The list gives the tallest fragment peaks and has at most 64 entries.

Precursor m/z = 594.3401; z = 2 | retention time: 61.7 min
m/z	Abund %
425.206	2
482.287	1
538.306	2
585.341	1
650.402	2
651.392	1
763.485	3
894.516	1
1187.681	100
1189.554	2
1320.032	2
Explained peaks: 650.402 [y5], 763.485 [y6 +I], 482.287 [y8^2+ +AE], 425.206 [b4], 894.516 [b8], 585.341 [parent-18^2+], 1187.681 [parent]
Possible identities: {"(pyro)-QIAEIIRSFK": 0.90}
Modifications: cyclisation to pyroglutamate on the N-terminus | Formula: C55H90N14O15 | Theoretical neutral mass: 1186.6710 Da | Intensity explained: 95% | Bonds covered: 4 of 9 | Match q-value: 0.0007 | Species: Homo sapiens | Stretches of unproven order: Q1-I2, A3-E4, I6-S8, F9-K10

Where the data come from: Species of origin: Homo sapiens. Sample details: material: pancreatic islets; clinical group: non-diabetic donor; treatment: none (untreated); extract: HLA class I-bound peptides (W6/32 immunoprecipitation). A protease was not used on the sample before the peptides were measured. For these measurements the instrument was timsTOF SCP.